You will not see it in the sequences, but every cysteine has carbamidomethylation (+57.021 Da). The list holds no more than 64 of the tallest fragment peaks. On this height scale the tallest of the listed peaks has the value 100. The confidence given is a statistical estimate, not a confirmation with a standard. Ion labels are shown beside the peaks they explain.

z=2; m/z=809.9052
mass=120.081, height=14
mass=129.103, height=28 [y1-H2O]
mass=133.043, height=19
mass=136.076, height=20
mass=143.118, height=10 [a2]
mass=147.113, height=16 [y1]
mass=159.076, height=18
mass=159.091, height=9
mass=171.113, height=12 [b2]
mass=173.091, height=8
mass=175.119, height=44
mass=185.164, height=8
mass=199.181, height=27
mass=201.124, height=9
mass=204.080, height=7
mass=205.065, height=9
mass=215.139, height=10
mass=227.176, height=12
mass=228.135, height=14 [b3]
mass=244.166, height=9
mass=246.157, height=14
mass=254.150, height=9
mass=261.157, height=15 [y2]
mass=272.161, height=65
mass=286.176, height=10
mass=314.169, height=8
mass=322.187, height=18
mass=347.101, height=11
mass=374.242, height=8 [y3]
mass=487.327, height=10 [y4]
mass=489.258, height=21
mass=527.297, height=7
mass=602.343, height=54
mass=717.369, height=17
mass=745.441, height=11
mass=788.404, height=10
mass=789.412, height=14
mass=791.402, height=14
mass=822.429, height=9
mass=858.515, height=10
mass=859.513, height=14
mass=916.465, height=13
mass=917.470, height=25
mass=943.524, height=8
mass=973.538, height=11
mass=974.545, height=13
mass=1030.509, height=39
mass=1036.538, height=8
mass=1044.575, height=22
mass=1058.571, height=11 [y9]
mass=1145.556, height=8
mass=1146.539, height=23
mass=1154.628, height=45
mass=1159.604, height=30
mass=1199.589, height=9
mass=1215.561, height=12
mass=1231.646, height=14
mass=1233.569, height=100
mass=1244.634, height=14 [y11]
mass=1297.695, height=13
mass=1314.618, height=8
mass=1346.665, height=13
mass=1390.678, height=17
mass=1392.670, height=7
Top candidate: VAGM(ox)DADEIDVLLNK, very likely, 90%
Mods: oxidation on M4
Formula: C68H115N17O26S
Theoretical neutral mass: 1617.7920 Da
Precursor mass error: +2.4 ppm
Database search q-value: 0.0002
Protein: Acetate kinase (ackA, A0ABY3Z043)
Residues: 261-275
Species: Streptomyces rimosus
Measured neutral mass: 1617.796 Da

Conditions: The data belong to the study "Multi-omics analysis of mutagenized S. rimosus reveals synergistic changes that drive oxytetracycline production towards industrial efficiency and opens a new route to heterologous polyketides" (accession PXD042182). Species: Streptomyces rimosus subsp. rimosus. Peptides were produced with trypsin as the protease. The instrument was Q Exactive HF. Processing: isotope clusters collapsed and converted to charge 1; other peaks left as measured.